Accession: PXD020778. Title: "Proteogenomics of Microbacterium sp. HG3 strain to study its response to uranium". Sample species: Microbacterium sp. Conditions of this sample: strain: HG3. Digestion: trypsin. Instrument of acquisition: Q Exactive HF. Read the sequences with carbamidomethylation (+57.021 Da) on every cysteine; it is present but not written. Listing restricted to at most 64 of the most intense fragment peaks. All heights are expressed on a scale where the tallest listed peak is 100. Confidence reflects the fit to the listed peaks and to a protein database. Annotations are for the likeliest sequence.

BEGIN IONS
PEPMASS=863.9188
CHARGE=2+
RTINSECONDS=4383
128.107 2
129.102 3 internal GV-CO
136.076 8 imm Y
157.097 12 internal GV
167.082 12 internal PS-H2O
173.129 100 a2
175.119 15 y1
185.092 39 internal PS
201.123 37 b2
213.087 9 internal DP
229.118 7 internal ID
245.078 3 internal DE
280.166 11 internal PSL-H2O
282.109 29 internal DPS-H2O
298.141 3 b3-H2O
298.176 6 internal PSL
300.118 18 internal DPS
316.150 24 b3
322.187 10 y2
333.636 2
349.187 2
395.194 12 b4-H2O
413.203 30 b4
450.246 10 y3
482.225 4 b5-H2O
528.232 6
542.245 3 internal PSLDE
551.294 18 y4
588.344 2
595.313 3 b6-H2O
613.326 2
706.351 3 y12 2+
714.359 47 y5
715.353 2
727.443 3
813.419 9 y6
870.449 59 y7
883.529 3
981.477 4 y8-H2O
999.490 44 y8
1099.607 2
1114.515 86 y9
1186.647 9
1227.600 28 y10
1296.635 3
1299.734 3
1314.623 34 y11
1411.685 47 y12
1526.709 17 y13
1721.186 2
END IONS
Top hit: SIDPSLDEGVYTQFR
Reliability: high, 99%
Molecular formula: C76H115N19O27 | Theoretical neutral mass: 1725.8210 Da | Share of listed intensity explained: 95% | Bonds covered: 13 of 14